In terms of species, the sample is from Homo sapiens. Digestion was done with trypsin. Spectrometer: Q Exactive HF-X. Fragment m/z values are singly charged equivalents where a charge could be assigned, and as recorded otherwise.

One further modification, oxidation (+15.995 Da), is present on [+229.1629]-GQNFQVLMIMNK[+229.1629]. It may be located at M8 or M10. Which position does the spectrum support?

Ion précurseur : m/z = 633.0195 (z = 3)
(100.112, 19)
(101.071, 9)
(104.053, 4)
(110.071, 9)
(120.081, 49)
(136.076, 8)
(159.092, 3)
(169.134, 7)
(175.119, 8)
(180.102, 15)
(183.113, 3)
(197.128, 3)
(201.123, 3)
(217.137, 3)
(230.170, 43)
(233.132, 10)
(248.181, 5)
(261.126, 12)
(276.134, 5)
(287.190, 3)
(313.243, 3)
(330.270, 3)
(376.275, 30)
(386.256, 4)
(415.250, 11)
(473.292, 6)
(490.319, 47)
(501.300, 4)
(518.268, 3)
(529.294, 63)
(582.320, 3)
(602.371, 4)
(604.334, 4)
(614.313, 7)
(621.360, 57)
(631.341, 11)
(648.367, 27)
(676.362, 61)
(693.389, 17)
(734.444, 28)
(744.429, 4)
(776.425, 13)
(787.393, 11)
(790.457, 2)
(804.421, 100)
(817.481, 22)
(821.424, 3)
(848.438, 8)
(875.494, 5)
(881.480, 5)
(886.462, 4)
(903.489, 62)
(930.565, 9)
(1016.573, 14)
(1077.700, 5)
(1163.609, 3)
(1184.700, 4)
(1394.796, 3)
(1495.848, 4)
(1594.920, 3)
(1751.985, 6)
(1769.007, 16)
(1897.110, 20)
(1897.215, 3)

Position of the modification: M8. Written out: [+229.1629]-GQNFQVLM[+15.9949]IMNK[+229.1629]. Fits M8, not M10: y3 at 621.360, y4 at 734.444 and b8 at 1163.609.

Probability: 0.99
Matched peaks: 376.275 -> y1, 490.319 -> y2, 621.360 -> y3, 734.444 -> y4, 881.480 -> y5, 287.190 -> b1, 415.250 -> b2, 529.294 -> b3, 676.362 -> b4, 804.421 -> b5, 903.489 -> b6, 1016.573 -> b7, 1163.609 -> b8, 473.292 -> y2-NH3, 604.334 -> y3-NH3, 817.481 -> y5-CH4SO, 930.565 -> y6-CH4SO, 787.393 -> b5-NH3, 886.462 -> b6-NH3, 501.300 -> a3, 648.367 -> a4, 776.425 -> a5, 875.494 -> a6, 233.132 -> internal LM[+15.9949]-CO, 261.126 -> internal LM[+15.9949], 276.134 -> internal FQ, 101.071 -> Imm-Q, 104.053 -> Imm-M, 120.081 -> Imm-F, 230.170 -> cleaved tag